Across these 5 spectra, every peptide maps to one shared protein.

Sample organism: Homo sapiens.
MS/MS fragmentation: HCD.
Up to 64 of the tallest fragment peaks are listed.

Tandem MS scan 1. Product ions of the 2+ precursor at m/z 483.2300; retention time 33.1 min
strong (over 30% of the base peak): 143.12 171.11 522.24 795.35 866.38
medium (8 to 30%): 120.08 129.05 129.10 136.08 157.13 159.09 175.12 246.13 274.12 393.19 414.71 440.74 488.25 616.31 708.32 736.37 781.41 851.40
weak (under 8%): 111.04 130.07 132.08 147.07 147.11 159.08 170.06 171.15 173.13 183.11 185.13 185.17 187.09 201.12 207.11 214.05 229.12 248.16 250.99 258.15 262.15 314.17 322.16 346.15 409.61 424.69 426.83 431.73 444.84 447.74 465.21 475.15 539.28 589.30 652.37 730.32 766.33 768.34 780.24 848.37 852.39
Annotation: 175.12 (y1+), 262.15 (y2+), 393.19 (y3+), 522.24 (y4+), 708.32 (y5+), 795.35 (y6+), 866.38 (y7+), 171.11 (b2+), 258.15 (b3+), 346.15 (y5-NH3++), 848.37 (y7-H2O+), 424.69 (y7-H2O++), 143.12 (a2+), 159.08 (AS internal), 246.13 (SW-CO internal), 274.12 (SW internal), 159.09 (Imm-W)
Candidate peptides:
- VASWEMSR: 0.99

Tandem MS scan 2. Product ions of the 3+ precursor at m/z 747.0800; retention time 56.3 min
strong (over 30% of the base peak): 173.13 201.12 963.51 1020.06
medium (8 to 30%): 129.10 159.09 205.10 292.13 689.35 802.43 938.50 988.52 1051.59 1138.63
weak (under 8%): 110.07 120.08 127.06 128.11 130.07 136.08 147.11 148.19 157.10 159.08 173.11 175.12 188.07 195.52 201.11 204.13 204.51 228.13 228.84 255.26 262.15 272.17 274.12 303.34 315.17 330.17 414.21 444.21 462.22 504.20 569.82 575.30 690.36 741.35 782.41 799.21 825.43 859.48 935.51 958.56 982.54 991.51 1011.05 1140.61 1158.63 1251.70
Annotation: 147.11 (y1+), 204.13 (y2+), 462.22 (y4+), 575.30 (y5+), 689.35 (y6+), 802.43 (y7+), 988.52 (y8+), 1158.63 (y10+), 963.51 (y18++), 1020.06 (y19++), 201.12 (b2+), 982.54 (b10+), 1138.63 (b12+), 569.82 (b12++), 1251.70 (b13+), 129.10 (y1-H2O+), 315.17 (y3-H2O+), 444.21 (y4-H2O+), 1140.61 (y10-H2O+), 1011.05 (y19-H2O++), 173.13 (a2+), 157.10 (GV internal), 228.13 (LN internal), 414.21 (WLN internal), 159.09 (Imm-W)
Candidate peptides:
- TVLGSDRPGVVGIWLNLEEGK: 0.99

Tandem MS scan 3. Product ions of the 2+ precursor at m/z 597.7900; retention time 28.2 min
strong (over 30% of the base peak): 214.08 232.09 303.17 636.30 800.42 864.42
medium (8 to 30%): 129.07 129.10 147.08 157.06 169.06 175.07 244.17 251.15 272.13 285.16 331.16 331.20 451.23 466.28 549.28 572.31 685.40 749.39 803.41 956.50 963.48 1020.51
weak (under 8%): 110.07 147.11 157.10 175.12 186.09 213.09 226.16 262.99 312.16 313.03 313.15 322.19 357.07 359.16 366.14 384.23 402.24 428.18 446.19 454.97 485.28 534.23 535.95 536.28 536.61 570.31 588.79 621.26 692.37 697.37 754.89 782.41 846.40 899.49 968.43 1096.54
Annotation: 147.11 (y1+), 244.17 (y2+), 331.20 (y3+), 402.24 (y4+), 549.28 (y5+), 636.30 (y6+), 749.39 (y7+), 864.42 (y8+), 963.48 (y9+), 1020.51 (y10+), 175.07 (b2+), 232.09 (b3+), 331.16 (b4+), 446.19 (b5+), 129.10 (y1-H2O+), 226.16 (y2-H2O+), 384.23 (y4-H2O+), 485.28 (y5-CH4SO+), 572.31 (y6-CH4SO+), 685.40 (y7-CH4SO+), 800.42 (y8-CH4SO+), 846.40 (y8-H2O+), 899.49 (y9-CH4SO+), 956.50 (y10-CH4SO+), 157.06 (b2-H2O+), 214.08 (b3-H2O+), 313.15 (b4-H2O+), 428.18 (b5-H2O+), 147.08 (a2+), 303.17 (a4+), 588.79 (precursor-H2O++), 157.10 (GV internal), 272.13 (GVD internal), 359.16 (SGVD internal)
Candidate peptides:
- SSGVDLSM[Oxidation]ASPK: 0.99

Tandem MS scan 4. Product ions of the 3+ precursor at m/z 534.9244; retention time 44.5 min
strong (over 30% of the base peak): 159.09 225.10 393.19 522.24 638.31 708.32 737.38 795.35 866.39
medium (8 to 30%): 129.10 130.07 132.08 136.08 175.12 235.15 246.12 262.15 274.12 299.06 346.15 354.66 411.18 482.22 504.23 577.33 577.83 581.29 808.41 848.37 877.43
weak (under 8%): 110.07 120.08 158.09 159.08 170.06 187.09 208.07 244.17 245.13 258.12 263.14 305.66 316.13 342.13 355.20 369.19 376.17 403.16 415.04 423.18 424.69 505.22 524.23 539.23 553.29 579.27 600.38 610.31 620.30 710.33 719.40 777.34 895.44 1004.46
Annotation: 175.12 (y1+), 262.15 (y2+), 393.19 (y3+), 522.24 (y4+), 708.32 (y5+), 354.66 (y5++), 795.35 (y6+), 866.39 (y7+), 225.10 (b2+), 411.18 (b3+), 482.22 (b4+), 581.29 (b5+), 638.31 (b6+), 737.38 (b7+), 369.19 (b7++), 808.41 (b8+), 895.44 (b9+), 158.09 (y1-NH3+), 245.13 (y2-NH3+), 376.17 (y3-NH3+), 504.23 (y4-H2O+), 346.15 (y5-NH3++), 777.34 (y6-H2O+), 848.37 (y7-H2O+), 424.69 (y7-H2O++), 1004.46 (y9-H2O+), 620.30 (b6-H2O+), 877.43 (b9-H2O+), 553.29 (a5+), 610.31 (a6+), 159.08 (AS internal), 246.12 (SW-CO internal), 258.12 (WA internal), 274.12 (SW internal), 316.13 (WE internal), 403.16 (SWE internal), 110.07 (Imm-H), 159.09 (Imm-W)
Candidate peptides:
- SHWAVGVASWEMSR: 0.99

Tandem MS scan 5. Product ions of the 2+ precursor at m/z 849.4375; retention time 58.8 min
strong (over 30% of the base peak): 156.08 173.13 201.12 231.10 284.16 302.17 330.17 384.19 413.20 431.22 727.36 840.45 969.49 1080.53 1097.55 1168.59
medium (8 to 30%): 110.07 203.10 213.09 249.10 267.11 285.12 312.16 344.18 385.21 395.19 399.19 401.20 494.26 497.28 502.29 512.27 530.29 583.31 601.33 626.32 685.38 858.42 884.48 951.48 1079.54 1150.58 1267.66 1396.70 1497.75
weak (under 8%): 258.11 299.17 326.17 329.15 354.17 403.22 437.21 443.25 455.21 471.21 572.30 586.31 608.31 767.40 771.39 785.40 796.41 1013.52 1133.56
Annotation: 156.08 (y1+), 285.12 (y2+), 384.19 (y3+), 497.28 (y4+), 626.32 (y5+), 727.36 (y6+), 840.45 (y7+), 969.49 (y8+), 1097.55 (y9+), 1168.59 (y10+), 1267.66 (y11+), 1396.70 (y12+), 1497.75 (y13+), 201.12 (b2+), 302.17 (b3+), 431.22 (b4+), 530.29 (b5+), 601.33 (b6+), 858.42 (b8+), 267.11 (y2-H2O+), 608.31 (y5-H2O+), 951.48 (y8-H2O+), 1079.54 (y9-H2O+), 1080.53 (y9-NH3+), 1150.58 (y10-H2O+), 284.16 (b3-H2O+), 413.20 (b4-H2O+), 512.27 (b5-H2O+), 583.31 (b6-H2O+), 173.13 (a2+), 403.22 (a4+), 502.29 (a5+), 203.10 (TE-CO internal), 213.09 (TE-H2O internal), 231.10 (TE internal), 258.11 (QE internal), 299.17 (VAQ internal), 312.16 (TEV-H2O internal), 326.17 (ITE-H2O internal), 329.15 (AQE internal), 330.17 (TEV internal), 344.18 (ITE internal), 401.20 (TEVA internal), 443.25 (ITEV internal), 110.07 (Imm-H)
Candidate peptides:
- SITEVAQELTELVEH: 0.99

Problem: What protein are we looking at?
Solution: E3 ubiquitin-protein ligase RNF135 (RNF135, Q8IUD6).

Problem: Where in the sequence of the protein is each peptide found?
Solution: SITEVAQELTELVEH (130-144), SSGVDLSMASPK (175-186), SHWAVGVASWEMSR (323-336), VASWEMSR (329-336), TVLGSDRPGVVGIWLNLEEGK (366-386).

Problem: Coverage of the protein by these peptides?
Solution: The covered part amounts to 62 of 432 residues (14%).